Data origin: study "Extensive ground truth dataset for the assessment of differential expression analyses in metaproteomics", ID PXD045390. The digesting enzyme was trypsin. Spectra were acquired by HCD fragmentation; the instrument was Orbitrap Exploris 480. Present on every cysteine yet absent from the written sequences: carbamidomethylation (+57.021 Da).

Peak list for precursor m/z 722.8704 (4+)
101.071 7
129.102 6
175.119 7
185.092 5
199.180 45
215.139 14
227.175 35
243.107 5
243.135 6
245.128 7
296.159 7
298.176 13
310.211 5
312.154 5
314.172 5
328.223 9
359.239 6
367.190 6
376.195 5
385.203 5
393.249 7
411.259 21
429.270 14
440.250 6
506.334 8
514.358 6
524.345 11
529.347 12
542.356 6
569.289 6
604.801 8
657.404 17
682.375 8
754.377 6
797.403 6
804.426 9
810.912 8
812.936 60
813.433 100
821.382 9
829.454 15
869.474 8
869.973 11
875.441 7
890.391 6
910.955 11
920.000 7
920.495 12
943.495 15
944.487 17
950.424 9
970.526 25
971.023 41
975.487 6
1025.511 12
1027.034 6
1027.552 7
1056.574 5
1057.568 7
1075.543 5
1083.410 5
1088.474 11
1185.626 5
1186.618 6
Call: ELAALGGQVTQAELDALGAQHFTHSPAR [90%]
Modified residues: none | Elemental formula: C125H198N38O41 | Theoretical neutral mass: 2887.4577 Da | Matched intensity: 13% | Bond coverage: 9 of 27 | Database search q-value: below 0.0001 | Observed mass: 2887.452 Da
Fragment assignments: a2+ (215.139); y19++ (1025.511); y17++ (910.955); y11++ (604.801); y15++ (810.912); b3-H2O+ (296.159); y16++ (875.441); immonium Q (101.071); y1+ (175.119); b2+ (243.135); y14++ (754.377); y7-H2O+ (797.403); b3+ (314.172)